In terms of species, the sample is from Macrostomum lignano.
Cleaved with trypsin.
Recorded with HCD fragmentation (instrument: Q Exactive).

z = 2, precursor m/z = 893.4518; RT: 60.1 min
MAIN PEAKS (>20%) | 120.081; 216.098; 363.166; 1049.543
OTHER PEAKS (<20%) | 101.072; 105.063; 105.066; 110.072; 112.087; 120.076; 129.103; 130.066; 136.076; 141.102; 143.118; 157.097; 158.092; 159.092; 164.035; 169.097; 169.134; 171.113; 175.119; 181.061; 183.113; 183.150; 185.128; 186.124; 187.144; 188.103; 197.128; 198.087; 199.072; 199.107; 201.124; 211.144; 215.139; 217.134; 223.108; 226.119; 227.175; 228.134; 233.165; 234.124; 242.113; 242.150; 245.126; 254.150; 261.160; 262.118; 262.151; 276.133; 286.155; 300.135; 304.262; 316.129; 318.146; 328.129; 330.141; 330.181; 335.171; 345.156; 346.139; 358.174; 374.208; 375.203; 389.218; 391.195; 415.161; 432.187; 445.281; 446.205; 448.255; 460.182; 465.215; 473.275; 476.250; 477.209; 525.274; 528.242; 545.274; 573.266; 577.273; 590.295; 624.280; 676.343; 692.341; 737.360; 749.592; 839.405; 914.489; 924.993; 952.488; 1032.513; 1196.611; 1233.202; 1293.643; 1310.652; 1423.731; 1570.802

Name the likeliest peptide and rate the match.
#1 SQFINFPIYVWESR, high

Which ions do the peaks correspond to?
175.119 y1
262.151 y2
391.195 y3
577.273 y4
676.343 y5
839.405 y6
952.488 y7
1049.543 y8
525.274 y8++
1196.611 y9
1310.652 y10
1423.731 y11
1570.802 y12
216.098 b2
363.166 b3
476.250 b4
590.295 b5
737.360 b6
158.092 y1-NH3
245.126 y2-NH3
1032.513 y8-NH3
198.087 b2-H2O
199.072 b2-NH3
345.156 b3-H2O
346.139 b3-NH3
573.266 b5-NH3
188.103 a2
335.171 a3
448.255 a4
183.150 int(PI-CO)
211.144 int(PI)
228.134 int(IN)
233.165 int(FI-CO)
234.124 int(NF-CO)
261.160 int(FI)
262.118 int(NF)
276.133 int(QF)
286.155 int(VW)
316.129 int(WE)
374.208 int(PIY)
375.203 int(FIN)
389.218 int(QFI)
473.275 int(PIYV)
101.072 imm. Q
112.087 imm. R-NH3
120.081 imm. F
136.076 imm. Y
159.092 imm. W

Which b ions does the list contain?
b2, b3, b4, b5 and b6.